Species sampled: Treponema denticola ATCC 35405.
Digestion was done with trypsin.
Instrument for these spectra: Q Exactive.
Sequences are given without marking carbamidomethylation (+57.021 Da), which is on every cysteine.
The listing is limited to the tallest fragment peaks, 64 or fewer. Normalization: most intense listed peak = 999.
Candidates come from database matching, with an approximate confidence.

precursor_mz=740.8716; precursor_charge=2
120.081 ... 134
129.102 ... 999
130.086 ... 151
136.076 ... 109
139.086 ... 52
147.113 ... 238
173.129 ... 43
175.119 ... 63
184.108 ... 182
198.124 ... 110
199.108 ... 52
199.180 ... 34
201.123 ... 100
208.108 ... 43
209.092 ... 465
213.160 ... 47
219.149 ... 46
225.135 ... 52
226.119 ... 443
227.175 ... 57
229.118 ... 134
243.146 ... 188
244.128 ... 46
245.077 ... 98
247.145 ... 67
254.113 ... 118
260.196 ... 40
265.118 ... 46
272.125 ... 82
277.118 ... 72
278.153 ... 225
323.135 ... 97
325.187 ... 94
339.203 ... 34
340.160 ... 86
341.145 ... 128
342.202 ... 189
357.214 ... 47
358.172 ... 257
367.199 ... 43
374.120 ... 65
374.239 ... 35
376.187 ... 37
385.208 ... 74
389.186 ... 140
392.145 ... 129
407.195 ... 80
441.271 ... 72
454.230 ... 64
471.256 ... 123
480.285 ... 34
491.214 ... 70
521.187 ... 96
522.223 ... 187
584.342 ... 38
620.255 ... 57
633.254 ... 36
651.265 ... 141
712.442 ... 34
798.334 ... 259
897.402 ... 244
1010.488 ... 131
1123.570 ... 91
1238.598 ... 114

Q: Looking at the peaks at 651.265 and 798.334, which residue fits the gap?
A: The residue mass of phenylalanine (F) is 147.068, which matches the gap of 147.069.

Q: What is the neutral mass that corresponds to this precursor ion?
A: Neutral mass = 2 × (m/z − 1.00728) = 1479.729 Da.

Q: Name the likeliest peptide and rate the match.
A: NKDLIVFEDEMK (confidence 99%)

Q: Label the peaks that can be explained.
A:
m/z 120.081: imm. F
m/z 129.102: y1-H2O
m/z 130.086: y1-NH3
m/z 147.113: y1
m/z 199.180: LI-CO internal
m/z 201.123: DL-CO internal
m/z 213.160: IV internal
m/z 219.149: VF-CO internal
m/z 225.135: b2-H2O
m/z 226.119: b2-NH3
m/z 227.175: LI internal
m/z 229.118: DL internal
m/z 243.146: b2
m/z 244.128: KD internal
m/z 245.077: ED internal
m/z 247.145: VF internal
m/z 277.118: FE internal
m/z 278.153: y2
m/z 340.160: b3-H2O
m/z 341.145: b3-NH3
m/z 342.202: DLI internal
m/z 357.214: KDL internal
m/z 358.172: b3
m/z 374.120: EDE internal
m/z 376.187: VFE internal
m/z 389.186: y3-H2O
m/z 392.145: FED internal
m/z 407.195: y3
m/z 441.271: DLIV internal
m/z 454.230: b4-NH3
m/z 471.256: b4
m/z 491.214: VFED internal
m/z 521.187: FEDE internal
m/z 522.223: y4
m/z 584.342: b5
m/z 633.254: y5-H2O
m/z 651.265: y5
m/z 798.334: y6
m/z 897.402: y7
m/z 1010.488: y8
m/z 1123.570: y9
m/z 1238.598: y10

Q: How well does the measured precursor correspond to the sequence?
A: Error in ppm: +0.5 (calculated m/z 740.8712).

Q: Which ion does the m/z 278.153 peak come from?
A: Assignment for m/z 278.153: y2, i.e. the last 2 residues (MK), charge 1+.

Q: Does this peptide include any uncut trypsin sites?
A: After K2; 1 in total.

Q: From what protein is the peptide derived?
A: Oxidoreductase, NAD-binding (TDE_0408, Q73QN5), residues 136 to 147.